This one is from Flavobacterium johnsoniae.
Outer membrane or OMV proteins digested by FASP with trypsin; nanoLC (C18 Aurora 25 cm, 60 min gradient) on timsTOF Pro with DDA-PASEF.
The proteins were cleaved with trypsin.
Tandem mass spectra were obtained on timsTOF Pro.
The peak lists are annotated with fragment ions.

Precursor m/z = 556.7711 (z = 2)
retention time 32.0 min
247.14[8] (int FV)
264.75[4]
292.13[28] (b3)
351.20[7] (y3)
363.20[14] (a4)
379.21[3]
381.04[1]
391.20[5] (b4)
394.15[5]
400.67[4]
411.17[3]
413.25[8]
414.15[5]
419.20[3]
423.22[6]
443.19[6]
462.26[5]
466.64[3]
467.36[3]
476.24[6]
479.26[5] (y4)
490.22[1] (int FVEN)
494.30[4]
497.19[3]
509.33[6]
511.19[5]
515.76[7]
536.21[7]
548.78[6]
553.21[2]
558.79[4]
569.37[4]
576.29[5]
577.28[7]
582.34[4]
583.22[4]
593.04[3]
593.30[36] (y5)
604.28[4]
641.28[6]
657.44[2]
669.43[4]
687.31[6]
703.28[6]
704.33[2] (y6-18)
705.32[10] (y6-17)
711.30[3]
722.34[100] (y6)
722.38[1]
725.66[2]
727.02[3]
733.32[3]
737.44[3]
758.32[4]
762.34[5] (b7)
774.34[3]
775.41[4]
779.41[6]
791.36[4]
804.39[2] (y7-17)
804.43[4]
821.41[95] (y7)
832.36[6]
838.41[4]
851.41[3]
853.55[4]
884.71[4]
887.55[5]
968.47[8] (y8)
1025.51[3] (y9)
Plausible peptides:
#1 SGFVENQGFK: high, 99%
Mods: none
Matched intensity: 59%
Bond coverage: 7 of 9
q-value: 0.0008
Organism: Flavobacterium johnsoniae
Neutral mass: 1111.528 Da
Order taken from the database: G8-K10